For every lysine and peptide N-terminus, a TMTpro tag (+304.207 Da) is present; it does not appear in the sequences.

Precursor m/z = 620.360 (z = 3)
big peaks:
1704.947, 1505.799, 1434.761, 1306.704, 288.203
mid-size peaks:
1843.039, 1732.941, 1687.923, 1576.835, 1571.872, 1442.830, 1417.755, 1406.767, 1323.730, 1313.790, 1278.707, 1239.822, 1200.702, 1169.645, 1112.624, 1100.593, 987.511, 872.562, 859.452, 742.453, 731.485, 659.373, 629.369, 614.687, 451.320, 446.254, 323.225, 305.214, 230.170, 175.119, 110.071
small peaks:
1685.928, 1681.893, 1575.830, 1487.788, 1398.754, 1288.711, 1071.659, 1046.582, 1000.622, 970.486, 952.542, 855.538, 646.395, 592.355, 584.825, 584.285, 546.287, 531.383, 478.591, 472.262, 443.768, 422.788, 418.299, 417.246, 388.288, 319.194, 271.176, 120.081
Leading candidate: RANLLQAEIEELR [very high]
Modifications: only the fixed ones | Elemental formula: C74[13C]7H140N22[15N]2O25 | Calculated mass: 1858.0597 Da | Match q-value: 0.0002 | Measured neutral mass: 1858.058 Da | Residues the ladder does not order: A2-N3
Peaks accounted for: 175.119 y1, 271.176 y2-NH3, 288.203 y2, 305.214 whole tag, 417.246 y3, 546.287 y4, 614.687 p-NH3+++, 629.369 b3-NH3, 646.395 b3, 659.373 y5, 742.453 b4-NH3, 855.538 b5-NH3, 859.452 y7, 872.562 b5, 970.486 y8-NH3, 987.511 y8, 1000.622 b6, 1071.659 b7, 1100.593 y9, 1200.702 b8, 1313.790 b9, 1398.754 y12, 1442.830 b10, 1571.872 b11

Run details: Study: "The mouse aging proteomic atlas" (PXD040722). Source species: Mus musculus. Recorded for this sample: strain: C57BL/6J; genotype: wild type; mixed in run: ages 6, 15, 24 and 30 months. Digest: trypsin. Data acquired on Orbitrap Fusion Lumos.